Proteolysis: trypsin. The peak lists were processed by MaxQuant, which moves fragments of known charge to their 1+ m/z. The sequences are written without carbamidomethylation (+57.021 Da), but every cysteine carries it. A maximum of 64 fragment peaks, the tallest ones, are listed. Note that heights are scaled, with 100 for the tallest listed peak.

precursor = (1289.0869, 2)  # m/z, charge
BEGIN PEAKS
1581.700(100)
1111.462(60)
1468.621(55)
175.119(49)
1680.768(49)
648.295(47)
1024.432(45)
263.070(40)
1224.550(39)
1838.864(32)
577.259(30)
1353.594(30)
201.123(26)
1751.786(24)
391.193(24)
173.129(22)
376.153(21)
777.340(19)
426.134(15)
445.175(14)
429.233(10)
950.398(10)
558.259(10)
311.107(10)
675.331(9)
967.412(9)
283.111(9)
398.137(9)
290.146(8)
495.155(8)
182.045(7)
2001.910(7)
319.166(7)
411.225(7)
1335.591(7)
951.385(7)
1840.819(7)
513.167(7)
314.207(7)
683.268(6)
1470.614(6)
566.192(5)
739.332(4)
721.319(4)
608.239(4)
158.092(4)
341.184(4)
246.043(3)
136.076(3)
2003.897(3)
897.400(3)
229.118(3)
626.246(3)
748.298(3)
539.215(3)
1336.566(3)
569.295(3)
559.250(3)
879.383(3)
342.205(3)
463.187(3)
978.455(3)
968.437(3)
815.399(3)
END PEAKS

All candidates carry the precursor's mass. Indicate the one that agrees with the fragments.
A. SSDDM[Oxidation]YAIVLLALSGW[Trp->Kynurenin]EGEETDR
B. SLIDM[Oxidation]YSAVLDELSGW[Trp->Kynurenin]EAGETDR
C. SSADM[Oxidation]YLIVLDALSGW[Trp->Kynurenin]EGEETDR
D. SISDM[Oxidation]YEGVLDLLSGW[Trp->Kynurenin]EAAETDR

B
Count the b and y ions that match: 4 for A, 20 for B, 8 for C and 4 for D.

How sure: 90%
Peak identities: 136.076 [Imm-Y]; 158.092 [y1-NH3]; 173.129 [a2]; 175.119 [y1]; 201.123 [b2]; 229.118 [int(ID)]; 263.070 [int(DM[Oxidation])]; 283.111 [int(M[Oxidation]Y-CO)]; 290.146 [y2]; 311.107 [int(M[Oxidation]Y)]; 314.207 [b3]; 342.205 [int(LID)]; 376.153 [int(IDM[Oxidation])]; 391.193 [y3]; 398.137 [int(M[Oxidation]YS)]; 411.225 [b4-H2O]; 426.134 [int(DM[Oxidation]Y)]; 429.233 [b4]; 513.167 [int(DM[Oxidation]YS)]; 539.215 [int(IDM[Oxidation]Y)]; 558.259 [b5-H2O]; 559.250 [y5-H2O]; 577.259 [y5]; 648.295 [y6]; 675.331 [b6-CH4SO]; 721.319 [b6-H2O]; 739.332 [b6]; 777.340 [y7]; 879.383 [b8-H2O]; 897.400 [b8]; 967.412 [y8]; 978.455 [b9-H2O]; 1024.432 [y9]; 1111.462 [y10]; 1224.550 [y11]; 1336.566 [y12-NH3]; 1353.594 [y12]; 1468.621 [y13]; 1581.700 [y14]; 1680.768 [y15]; 2001.910 [y18]